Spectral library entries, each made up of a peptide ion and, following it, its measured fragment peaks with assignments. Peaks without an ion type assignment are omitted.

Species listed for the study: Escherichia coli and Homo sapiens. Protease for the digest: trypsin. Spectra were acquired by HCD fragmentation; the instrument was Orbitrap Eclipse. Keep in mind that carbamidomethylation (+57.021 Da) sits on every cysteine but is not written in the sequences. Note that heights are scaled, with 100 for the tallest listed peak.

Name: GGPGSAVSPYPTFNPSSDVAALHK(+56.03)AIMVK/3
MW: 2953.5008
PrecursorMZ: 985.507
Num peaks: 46
136.075 10 immonium Y
147.112 11 y1
199.107 11 internal PT
224.103 12 internal PGS-H2O
233.128 20 internal PY-CO
242.113 17 internal PGS
246.181 13 y2
261.123 15 internal PY
269.124 19 b4
313.150 17 internal PGSA
338.145 17 b5-H2O
356.156 22 b5
377.222 23 y3
387.151 12 internal PSSD
409.183 44 b6-H2O
412.219 14 internal PGSAV
427.193 42 b6
460.219 41 internal PTFN
490.306 12 y4
498.267 20 a7
508.252 44 b7-H2O
526.262 29 b7
561.343 20 y5
595.284 33 b8-H2O
613.294 29 b8
720.335 16 internal PYPTFN
745.464 22 y6
811.950 19 y15^2
873.410 15 b10
882.523 39 y7
995.606 18 y8
1033.048 13 y19-NH3^2
1041.556 100 y19^2
1066.642 24 y9
1123.088 20 y20^2
1137.680 34 y10
1171.614 79 y21^2
1206.623 10 y22-NH3^2
1215.130 65 y22^2
1236.750 16 y11
1264.664 11 y23^2
1351.775 11 y12
1438.807 15 y13
1525.838 11 y14
1622.892 82 y15
1736.933 23 y16
Match confidence: fairly high, 90%

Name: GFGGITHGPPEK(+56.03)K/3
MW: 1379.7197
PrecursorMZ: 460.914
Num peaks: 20
110.071 33 immonium H
120.081 91 immonium F
129.102 38 y1-H2O
130.086 10 y1-NH3
147.113 19 y1
177.102 100 a2
187.144 18 internal IT-CO
195.088 7 internal HG
205.097 16 b2
215.139 8 internal IT
228.134 6 internal GGI
239.114 15 internal TH
331.234 24 y2
424.735 16 y7^2
475.259 11 y8^2
557.329 10 y4
588.822 39 y11^2
654.381 30 y5
711.403 41 y6
848.461 12 y7
Match confidence: fairly high, 90%

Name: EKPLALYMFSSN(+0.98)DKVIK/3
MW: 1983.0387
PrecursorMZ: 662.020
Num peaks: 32
120.081 52 immonium F
129.102 100 y1-H2O
130.086 12 y1-NH3
136.076 50 immonium Y
147.113 23 y1
183.149 19 internal PL-CO
211.144 19 internal PL
240.134 65 b2-H2O
260.197 14 y2
282.181 39 internal PLA
301.697 9 y5^2
318.093 11 internal SN(+0.98)D
395.266 25 internal PLAL
487.361 15 y4
558.329 19 internal PLALY
602.388 28 y5
634.393 11 b6-H2O
652.404 11 b6
689.368 10 internal PLALYM
717.414 23 y6
797.457 22 b7-H2O
804.447 34 y7
815.464 17 b7
863.959 41 y15^2
891.479 58 y8
928.497 11 b8-H2O
946.507 13 b8
1038.547 51 y9
1169.588 30 y10
1332.650 24 y11
1445.731 10 y12
1516.775 9 y13
Match confidence: high, 99%